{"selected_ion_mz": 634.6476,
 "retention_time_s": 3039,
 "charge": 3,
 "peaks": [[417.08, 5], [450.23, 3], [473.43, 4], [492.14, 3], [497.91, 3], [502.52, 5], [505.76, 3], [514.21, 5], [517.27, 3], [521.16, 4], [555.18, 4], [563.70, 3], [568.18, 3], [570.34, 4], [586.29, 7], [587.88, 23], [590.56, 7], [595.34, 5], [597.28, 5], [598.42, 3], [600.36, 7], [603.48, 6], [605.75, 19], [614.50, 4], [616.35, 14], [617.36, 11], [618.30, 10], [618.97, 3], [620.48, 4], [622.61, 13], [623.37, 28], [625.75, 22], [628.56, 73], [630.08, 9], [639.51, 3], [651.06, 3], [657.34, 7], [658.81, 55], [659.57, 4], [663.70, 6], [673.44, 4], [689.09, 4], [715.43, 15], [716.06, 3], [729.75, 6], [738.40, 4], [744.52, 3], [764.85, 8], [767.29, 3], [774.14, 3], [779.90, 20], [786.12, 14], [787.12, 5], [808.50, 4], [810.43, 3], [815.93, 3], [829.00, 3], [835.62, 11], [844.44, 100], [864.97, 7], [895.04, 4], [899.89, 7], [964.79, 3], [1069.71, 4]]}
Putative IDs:
1) LTEEIAAFQGHVGESADK (almost certain, 99%)
Molecular formula: C82H128N22O30 | Mass error: +2.3 ppm | Protein's organism: Butyrivibrio fibrisolvens | Order not fixed by the main ion series: L1-T2, F8-Q9, G10-K18
Labelled peaks: 450.23 y(9)^2; 586.29 b(5); 587.88 y(11)^2; 623.37 y(12)^2; 628.56 parent-H2O^3; 657.34 b(6); 658.81 y(13)^2; 715.43 y(14)^2; 779.90 y(15)^2; 835.62 y(16)-H2O^2; 844.44 y(16)^2

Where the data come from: Synthetic consortia of gut-derived bacteria were grown as single cultures, pairwise cultures and four-member communities in YCFA medium with wheat straw fiber or fructose as the carbon source. Proteomes of cell pellets and supernatants were profiled to test how community partners, versus carbon source, shape each species' protein abundance and functional overlap. Experimental condition: medium: YCFA medium. Peptides were produced with trypsin as the protease. The experiment used CID for fragmentation. Low-resolution MS/MS; allow 0.5 m/z on fragment masses.